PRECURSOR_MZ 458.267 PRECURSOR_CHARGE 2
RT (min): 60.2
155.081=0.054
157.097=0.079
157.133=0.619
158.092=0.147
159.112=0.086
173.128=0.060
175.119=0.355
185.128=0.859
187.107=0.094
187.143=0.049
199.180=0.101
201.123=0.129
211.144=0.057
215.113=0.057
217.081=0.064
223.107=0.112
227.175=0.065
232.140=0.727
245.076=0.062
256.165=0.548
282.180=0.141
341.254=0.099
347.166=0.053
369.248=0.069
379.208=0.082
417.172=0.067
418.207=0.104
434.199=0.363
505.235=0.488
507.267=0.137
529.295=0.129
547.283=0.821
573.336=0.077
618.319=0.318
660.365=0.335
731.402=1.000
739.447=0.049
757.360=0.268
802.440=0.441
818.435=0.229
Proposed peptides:
- IAAIISDGR 99%
Calculated monoisotopic mass: 914.5185 Da
Matched intensity: 72%
Bond coverage: 8 of 8
Source protein: Thymidine phosphorylase (deoA, Q5LPB9)
Organism: Ruegeria pomeroyi
Residues the ladder does not order: none
Explained peaks:
155.081=0.054 (n/a)
157.097=0.079 (n/a)
157.133=0.619 (a2)
158.092=0.147 (y1-NH3)
159.112=0.086 (n/a)
173.128=0.060 (IS-CO internal)
175.119=0.355 (y1)
185.128=0.859 (b2)
187.107=0.094 (n/a)
187.143=0.049 (n/a)
199.180=0.101 (II-CO internal)
201.123=0.129 (IS internal)
211.144=0.057 (n/a)
215.113=0.057 (y2-NH3)
217.081=0.064 (n/a)
223.107=0.112 (n/a)
227.175=0.065 (II internal)
232.140=0.727 (y2)
245.076=0.062 (n/a)
256.165=0.548 (b3)
282.180=0.141 (n/a)
341.254=0.099 (a4)
347.166=0.053 (y3)
369.248=0.069 (b4)
379.208=0.082 (n/a)
417.172=0.067 (y4-NH3)
418.207=0.104 (n/a)
434.199=0.363 (y4)
505.235=0.488 (n/a)
507.267=0.137 (n/a)
529.295=0.129 (n/a)
547.283=0.821 (y5)
573.336=0.077 (n/a)
618.319=0.318 (n/a)
660.365=0.335 (y6)
731.402=1.000 (y7)
739.447=0.049 (n/a)
757.360=0.268 (n/a)
802.440=0.441 (y8)
818.435=0.229 (n/a)
Another precursor seems to contribute: VSLLSGGER, charge 2, m/z 459.26; its peaks: 187.107 is b2; 418.207 is y4; 505.235 is y5; 618.319 is y6; 818.435 is y8

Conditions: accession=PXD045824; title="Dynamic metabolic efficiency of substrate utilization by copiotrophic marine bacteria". Species listed for the study: Alteromonas macleodii and Ruegeria pomeroyi DSS-3. Conditions of this sample: strain: DSS-3; material: cells; medium: acetate. Proteins were proteolysed with trypsin. The peptides were measured on Orbitrap Fusion.